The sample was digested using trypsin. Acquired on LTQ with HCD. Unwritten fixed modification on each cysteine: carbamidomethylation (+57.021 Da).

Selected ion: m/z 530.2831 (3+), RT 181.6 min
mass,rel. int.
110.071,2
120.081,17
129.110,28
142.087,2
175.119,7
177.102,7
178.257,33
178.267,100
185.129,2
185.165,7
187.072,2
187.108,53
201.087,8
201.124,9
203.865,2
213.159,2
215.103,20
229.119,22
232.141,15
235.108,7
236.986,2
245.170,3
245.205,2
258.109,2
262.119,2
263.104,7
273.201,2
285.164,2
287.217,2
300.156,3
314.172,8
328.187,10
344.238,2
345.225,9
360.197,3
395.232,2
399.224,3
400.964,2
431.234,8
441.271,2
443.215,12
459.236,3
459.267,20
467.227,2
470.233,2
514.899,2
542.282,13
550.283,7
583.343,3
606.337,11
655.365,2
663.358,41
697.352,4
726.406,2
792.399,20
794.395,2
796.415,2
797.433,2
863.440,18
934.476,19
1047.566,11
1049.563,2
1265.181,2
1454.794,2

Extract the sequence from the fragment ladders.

A precursor at m/z 530.2831 with charge 3+ means a neutral mass of 1587.827 Da.

y series, C-terminal end first, starting from the mass of water plus a proton (19.018):
y1 175.119: +156.101 = R
y2 232.141: +57.022 = G
y3 345.225: +113.084 = L/I
y4 459.267: +114.042 = N
y5 606.337: +147.070 = F
y6 663.358: +57.021 = G
y7 792.399: +129.041 = E
y8 863.440: +71.041 = A
y9 934.476: +71.036 = A
y10 1047.566: +113.090 = L/I
The last y ion falls 541.27 short of MH+, which corresponds to a gap that this step does not resolve

The b ladder begins at 1.007 (a proton) and is read from the N-terminus:
b2 215.103: +214.096 = a gap (could be D + V, in either order)
b3 314.172: +99.069 = V
b4 443.215: +129.043 = E
b5 542.282: +99.067 = V
b6 655.365: +113.083 = L/I
b7 726.406: +71.041 = A

The steps fix (214.096 Da)VEVLAAEGFNLGR, where a mass stands for residues that they leave open. Any L could be I.

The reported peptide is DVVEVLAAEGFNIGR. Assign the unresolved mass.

Gap 214.096 -> DV (214.095)
Its calculated mass is 1587.826 Da, and the precursor gives 1587.827.

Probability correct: 99%
Peak identities: 175.119 [y1], 232.141 [y2], 345.225 [y3], 459.267 [y4], 606.337 [y5], 663.358 [y6], 792.399 [y7], 863.440 [y8], 934.476 [y9], 1047.566 [y10], 215.103 [b2], 314.172 [b3], 443.215 [b4], 542.282 [b5], 655.365 [b6], 726.406 [b7], 187.108 [a2], 185.129 [internal-LA], 185.165 [internal-VL-CO], 187.072 [internal-EG], 201.087 [internal-AE], 201.124 [internal-VE-CO], 213.159 [internal-VL], 229.119 [internal-VE], 258.109 [internal-AEG], 262.119 [internal-FN], 328.187 [internal-VVE], 441.271 [internal-VEVL], 120.081 [imm F]